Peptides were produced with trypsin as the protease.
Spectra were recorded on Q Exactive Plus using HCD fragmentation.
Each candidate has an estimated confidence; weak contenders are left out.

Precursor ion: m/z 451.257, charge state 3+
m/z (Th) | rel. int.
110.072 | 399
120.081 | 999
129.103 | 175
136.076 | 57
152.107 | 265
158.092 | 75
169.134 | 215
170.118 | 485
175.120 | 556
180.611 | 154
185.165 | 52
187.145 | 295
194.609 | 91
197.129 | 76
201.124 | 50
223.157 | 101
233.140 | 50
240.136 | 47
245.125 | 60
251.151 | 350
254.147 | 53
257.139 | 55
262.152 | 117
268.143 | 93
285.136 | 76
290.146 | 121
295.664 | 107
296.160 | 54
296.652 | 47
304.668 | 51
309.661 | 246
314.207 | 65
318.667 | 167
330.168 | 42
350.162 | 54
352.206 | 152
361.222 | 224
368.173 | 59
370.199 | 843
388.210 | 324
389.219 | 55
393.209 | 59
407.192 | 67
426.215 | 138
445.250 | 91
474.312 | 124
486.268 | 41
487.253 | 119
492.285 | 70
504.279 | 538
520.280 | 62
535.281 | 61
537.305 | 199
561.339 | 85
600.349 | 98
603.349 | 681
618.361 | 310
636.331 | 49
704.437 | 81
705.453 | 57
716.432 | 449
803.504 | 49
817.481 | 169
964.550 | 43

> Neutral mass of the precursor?
Neutral mass: 1350.749 Da; formula: (m/z − 1.00728) × 3.

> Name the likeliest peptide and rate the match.
- HLHFTLVK[hydroxyisobutyryl]DR (90%)

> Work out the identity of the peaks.
120.081: imm(F); 370.199: b3-H2O+; 603.349: y4+; 175.120: y1+; 504.279: y3+; 716.432: y5+; 110.072: imm(H); 251.151: b2+; 388.210: b3+; 309.661: b5-H2O++; 817.481: y6+; 318.667: b5++; 290.146: y2+; 487.253: y3-NH3+; 223.157: a2+; 268.143: b4++; 194.609: b3++; 445.250: p-H2O+++; 285.136: int(HF); 158.092: y1-NH3+; 314.207: int(VK[hydroxyisobutyryl]); 535.281: b4+; 257.139: int(HF-CO); 233.140: b2-H2O+; 636.331: b5+; 964.550: y7+; 330.168: int(K[hydroxyisobutyryl]D); 486.268: y3-H2O+